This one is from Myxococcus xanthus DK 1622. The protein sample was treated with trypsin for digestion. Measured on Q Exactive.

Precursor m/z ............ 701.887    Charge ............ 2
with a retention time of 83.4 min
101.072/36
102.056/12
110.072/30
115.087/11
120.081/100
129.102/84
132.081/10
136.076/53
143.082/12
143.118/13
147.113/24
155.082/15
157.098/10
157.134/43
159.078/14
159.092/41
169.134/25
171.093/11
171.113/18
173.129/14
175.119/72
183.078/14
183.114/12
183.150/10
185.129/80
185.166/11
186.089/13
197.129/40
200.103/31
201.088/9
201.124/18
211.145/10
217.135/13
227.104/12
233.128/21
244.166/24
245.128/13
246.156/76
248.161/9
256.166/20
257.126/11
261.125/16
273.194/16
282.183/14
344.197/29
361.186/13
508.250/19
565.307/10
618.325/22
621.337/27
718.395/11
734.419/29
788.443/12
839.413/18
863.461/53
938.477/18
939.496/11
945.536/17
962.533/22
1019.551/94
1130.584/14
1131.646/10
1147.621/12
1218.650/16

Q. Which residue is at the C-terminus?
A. Residue: arginine (R).

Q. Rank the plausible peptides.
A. LAAQGVELLFDAR (confidence 0.99)

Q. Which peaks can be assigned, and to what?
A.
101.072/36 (Q immonium)
102.056/12 (E immonium)
110.072/30 (unknown)
115.087/11 (internal-AA-CO)
120.081/100 (F immonium)
129.102/84 (internal-GV-CO)
132.081/10 (unknown)
136.076/53 (unknown)
143.082/12 (internal-AA)
143.118/13 (unknown)
147.113/24 (unknown)
155.082/15 (unknown)
157.098/10 (internal-GV)
157.134/43 (a(2))
159.078/14 (unknown)
159.092/41 (unknown)
169.134/25 (unknown)
171.093/11 (unknown)
171.113/18 (unknown)
173.129/14 (unknown)
175.119/72 (y(1))
183.078/14 (unknown)
183.114/12 (unknown)
183.150/10 (unknown)
185.129/80 (b(2))
185.166/11 (unknown)
186.089/13 (internal-QG)
197.129/40 (unknown)
200.103/31 (internal-AQ)
201.088/9 (unknown)
201.124/18 (unknown)
211.145/10 (unknown)
217.135/13 (unknown)
227.104/12 (unknown)
233.128/21 (unknown)
244.166/24 (unknown)
245.128/13 (unknown)
246.156/76 (y(2))
248.161/9 (unknown)
256.166/20 (b(3))
257.126/11 (internal-AQG)
261.125/16 (unknown)
273.194/16 (unknown)
282.183/14 (unknown)
344.197/29 (unknown)
361.186/13 (y(3))
508.250/19 (y(4))
565.307/10 (y(10)-H2O 2+)
618.325/22 (unknown)
621.337/27 (y(5))
718.395/11 (unknown)
734.419/29 (y(6))
788.443/12 (unknown)
839.413/18 (unknown)
863.461/53 (y(7))
938.477/18 (unknown)
939.496/11 (unknown)
945.536/17 (unknown)
962.533/22 (y(8))
1019.551/94 (y(9))
1130.584/14 (y(10)-NH3)
1131.646/10 (unknown)
1147.621/12 (y(10))
1218.650/16 (y(11))